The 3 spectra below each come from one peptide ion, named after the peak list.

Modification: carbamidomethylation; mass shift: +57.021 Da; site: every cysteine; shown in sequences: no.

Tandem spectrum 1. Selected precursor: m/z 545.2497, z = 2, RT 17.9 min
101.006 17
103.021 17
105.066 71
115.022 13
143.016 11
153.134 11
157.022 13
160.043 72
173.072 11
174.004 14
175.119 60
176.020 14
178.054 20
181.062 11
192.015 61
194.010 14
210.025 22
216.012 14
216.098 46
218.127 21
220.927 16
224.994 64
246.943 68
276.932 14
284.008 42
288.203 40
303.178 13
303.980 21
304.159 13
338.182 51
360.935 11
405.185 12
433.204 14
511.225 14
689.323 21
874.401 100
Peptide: SQGQQQEER (99%)
Theoretical neutral mass: 1088.4847 Da; Share of listed intensity explained: 26%; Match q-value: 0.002; Observed mass: 1088.485 Da
Peak labels: 175.119 (y1) | 304.159 (y2) | 433.204 (y3) | 689.323 (y5) | 874.401 (y7) | 216.098 (b2) | 511.225 (b5-H2O)

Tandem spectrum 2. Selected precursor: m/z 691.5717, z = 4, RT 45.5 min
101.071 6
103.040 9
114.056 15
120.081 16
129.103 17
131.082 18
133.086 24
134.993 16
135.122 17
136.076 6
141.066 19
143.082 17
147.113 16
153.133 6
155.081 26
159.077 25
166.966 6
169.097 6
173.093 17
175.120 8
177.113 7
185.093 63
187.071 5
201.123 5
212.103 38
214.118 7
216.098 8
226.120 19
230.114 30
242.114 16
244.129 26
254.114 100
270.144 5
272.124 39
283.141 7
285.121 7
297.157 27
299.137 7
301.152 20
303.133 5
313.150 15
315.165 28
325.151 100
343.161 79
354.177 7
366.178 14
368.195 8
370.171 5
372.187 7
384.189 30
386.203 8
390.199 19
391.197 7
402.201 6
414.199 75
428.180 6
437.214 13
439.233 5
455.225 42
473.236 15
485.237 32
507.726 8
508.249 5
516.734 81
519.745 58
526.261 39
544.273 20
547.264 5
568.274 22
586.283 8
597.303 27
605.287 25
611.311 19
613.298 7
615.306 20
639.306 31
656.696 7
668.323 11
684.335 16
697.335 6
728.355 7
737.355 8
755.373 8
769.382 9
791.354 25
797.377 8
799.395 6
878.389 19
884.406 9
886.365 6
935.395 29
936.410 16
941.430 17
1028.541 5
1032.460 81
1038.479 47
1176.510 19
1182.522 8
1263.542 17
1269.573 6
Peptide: [Acetyl]-AASAAATAAASAATAASAASGSPGSGEGSAGGEK (99%)
Theoretical neutral mass: 2762.2591 Da; Share of listed intensity explained: 61%; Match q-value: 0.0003; Observed mass: 2762.258 Da
Peak labels: 147.113 (y1) | 390.199 (y4) | 605.287 (y7) | 791.354 (y9) | 878.389 (y10) | 1032.460 (y12) | 516.734 (y12^2) | 1176.510 (y14) | 1263.542 (y15) | 114.056 (b1) | 185.093 (b2) | 272.124 (b3) | 343.161 (b4) | 414.199 (b5) | 485.237 (b6) | 586.283 (b7) | 728.355 (b9) | 799.395 (b10) | 129.103 (y1-H2O) | 315.165 (y3-H2O) | 372.187 (y4-H2O) | 507.726 (y12-H2O^2) | 254.114 (b3-H2O) | 325.151 (b4-H2O) | 568.274 (b7-H2O) | 639.306 (b8-H2O) | 244.129 (a3) | 386.203 (a5) | 131.082 (int(AS-CO)) | 141.066 (int(AS-H2O)) | 143.082 (int(AA)) | 155.081 (int(PG)) | 159.077 (int(AS)) | 173.093 (int(AT)) | 187.071 (int(GE)) | 212.103 (int(ASA-H2O)) | 214.118 (int(AAA)) | 216.098 (int(ASG)) | 230.114 (int(ASA)) | 242.114 (int(GSP)) | 299.137 (int(GSPG)) | 301.152 (int(ASAA)) | 428.180 (int(PGSGE))

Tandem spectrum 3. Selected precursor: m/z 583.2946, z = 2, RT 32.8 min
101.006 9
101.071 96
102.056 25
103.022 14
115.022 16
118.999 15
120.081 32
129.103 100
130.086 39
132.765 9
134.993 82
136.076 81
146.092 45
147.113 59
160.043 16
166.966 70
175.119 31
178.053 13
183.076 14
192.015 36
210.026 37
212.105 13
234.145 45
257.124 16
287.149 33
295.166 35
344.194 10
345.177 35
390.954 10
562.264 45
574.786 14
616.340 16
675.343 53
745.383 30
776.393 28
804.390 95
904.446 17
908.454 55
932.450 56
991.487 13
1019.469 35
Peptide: FREELEQSK (90%)
Theoretical neutral mass: 1164.5775 Da; Share of listed intensity explained: 51%; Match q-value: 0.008; Observed mass: 1164.575 Da
Peak labels: 147.113 (y1) | 234.145 (y2) | 562.264 (b4) | 675.343 (b5) | 804.390 (b6) | 932.450 (b7) | 129.103 (y1-H2O) | 130.086 (y1-NH3) | 344.194 (y3-H2O) | 345.177 (y3-NH3) | 287.149 (b2-NH3) | 776.393 (a6) | 574.786 (precursor-NH3^2) | 101.071 (immonium Q) | 102.056 (immonium E) | 120.081 (immonium F)

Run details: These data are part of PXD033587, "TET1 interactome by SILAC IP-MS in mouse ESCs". The biological source of the sample is Mus musculus. The study asks whether TET1 has catalytic activity-independent functions at bivalent genes in mouse embryonic stem cells by mapping its protein interactome. FLAG-tagged TET1 immunoprecipitates were compared with empty-vector immunoprecipitates by SILAC, in two label-swapped biological replicates. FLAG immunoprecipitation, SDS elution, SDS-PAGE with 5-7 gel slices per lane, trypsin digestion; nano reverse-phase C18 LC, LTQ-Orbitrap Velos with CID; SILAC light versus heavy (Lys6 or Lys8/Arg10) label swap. Sample details: material: embryonic stem cells; silac mix: Tet1 FLAG IP (light) vs empty vector IP (heavy). Digest: trypsin. Instrument: LTQ Orbitrap Velos, HCD.